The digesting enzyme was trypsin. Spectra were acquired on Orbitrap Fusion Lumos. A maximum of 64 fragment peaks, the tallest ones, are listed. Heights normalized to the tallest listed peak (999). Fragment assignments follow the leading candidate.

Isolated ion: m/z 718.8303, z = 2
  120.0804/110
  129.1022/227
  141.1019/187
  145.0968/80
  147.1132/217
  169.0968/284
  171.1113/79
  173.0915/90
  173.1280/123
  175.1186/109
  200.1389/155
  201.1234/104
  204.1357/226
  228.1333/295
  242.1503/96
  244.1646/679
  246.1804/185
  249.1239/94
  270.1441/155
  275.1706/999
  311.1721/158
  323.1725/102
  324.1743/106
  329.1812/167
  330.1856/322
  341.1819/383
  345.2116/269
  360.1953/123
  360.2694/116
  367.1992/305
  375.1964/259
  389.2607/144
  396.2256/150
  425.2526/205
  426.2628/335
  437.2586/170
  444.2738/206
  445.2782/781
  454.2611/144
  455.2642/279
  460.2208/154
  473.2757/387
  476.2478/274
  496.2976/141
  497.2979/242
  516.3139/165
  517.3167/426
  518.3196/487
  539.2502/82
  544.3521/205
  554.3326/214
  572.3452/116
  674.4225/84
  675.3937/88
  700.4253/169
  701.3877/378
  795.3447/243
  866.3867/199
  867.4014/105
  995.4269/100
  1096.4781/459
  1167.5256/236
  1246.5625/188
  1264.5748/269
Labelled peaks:
m/z 147.1132: y1
m/z 795.3447: y7
m/z 866.3867: y8
m/z 995.4269: y9
m/z 1096.4781: y10
m/z 1167.5256: y11
m/z 1264.5748: y12
m/z 173.0915: b2
m/z 270.1441: b3
m/z 341.1819: b4
m/z 129.1022: y1-H2O
m/z 200.1389: y2-H2O
m/z 201.1234: y2-NH3
m/z 329.1812: y3-H2O
m/z 1246.5625: y12-H2O
m/z 323.1725: b4-H2O
m/z 145.0968: a2
m/z 242.1503: a3
m/z 120.0804: imm. F
Match: ATPATEAGFEDEAK, 99%
PTMs: none
Formula: C61H93N15O25
Precursor mass error: -0.5 ppm
Cleavages seen: 7 of 13
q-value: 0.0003
Measured neutral mass: 1435.646 Da
Order not fixed by the main ion series: A1-T2, G8-A13